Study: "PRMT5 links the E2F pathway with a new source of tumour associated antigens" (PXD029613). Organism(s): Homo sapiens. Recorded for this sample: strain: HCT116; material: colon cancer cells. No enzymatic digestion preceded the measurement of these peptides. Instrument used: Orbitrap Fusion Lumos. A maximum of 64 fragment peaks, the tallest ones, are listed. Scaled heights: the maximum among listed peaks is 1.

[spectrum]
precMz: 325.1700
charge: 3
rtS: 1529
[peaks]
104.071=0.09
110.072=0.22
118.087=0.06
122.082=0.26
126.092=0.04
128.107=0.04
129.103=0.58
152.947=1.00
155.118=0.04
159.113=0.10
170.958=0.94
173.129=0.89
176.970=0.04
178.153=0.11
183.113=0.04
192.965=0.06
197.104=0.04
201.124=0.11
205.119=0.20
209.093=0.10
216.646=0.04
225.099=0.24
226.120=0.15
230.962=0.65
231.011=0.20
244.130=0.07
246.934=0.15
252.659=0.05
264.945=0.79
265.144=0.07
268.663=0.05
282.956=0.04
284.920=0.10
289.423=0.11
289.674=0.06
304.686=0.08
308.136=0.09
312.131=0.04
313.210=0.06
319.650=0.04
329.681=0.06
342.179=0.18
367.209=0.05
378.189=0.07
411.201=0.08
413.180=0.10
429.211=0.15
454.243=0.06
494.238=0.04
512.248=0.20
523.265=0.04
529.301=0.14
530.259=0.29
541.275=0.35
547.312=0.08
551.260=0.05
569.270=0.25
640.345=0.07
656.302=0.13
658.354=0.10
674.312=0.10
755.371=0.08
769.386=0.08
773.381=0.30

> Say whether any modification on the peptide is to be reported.
No, none to report.

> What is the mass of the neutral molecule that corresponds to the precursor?
By the relation M = (m/z − 1.00728) × 3, M is 972.488 Da.

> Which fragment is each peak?
- y1, 118.087
- y2, 205.119
- y3, 342.179
- y4, 429.211
- y5, 530.259
- y6, 658.354
- y6^2+, 329.681
- y7, 773.381
- b2, 201.124
- b7, 769.386
- y4-18, 411.201
- y5-18, 512.248
- y6-18, 640.345
- y7-18, 755.371
- y7-18^2+, 378.189
- b2-18, 183.113
- a2, 173.129
- int SHS, 312.131
- int TSHS, 413.180
- int KTSH, 454.243
- imm(H), 110.072

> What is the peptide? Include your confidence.
SLDKTSHSV, probability 0.99

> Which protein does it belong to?
General transcription factor 3C polypeptide 1 (GTF3C1, Q12789), residues 1308 to 1316.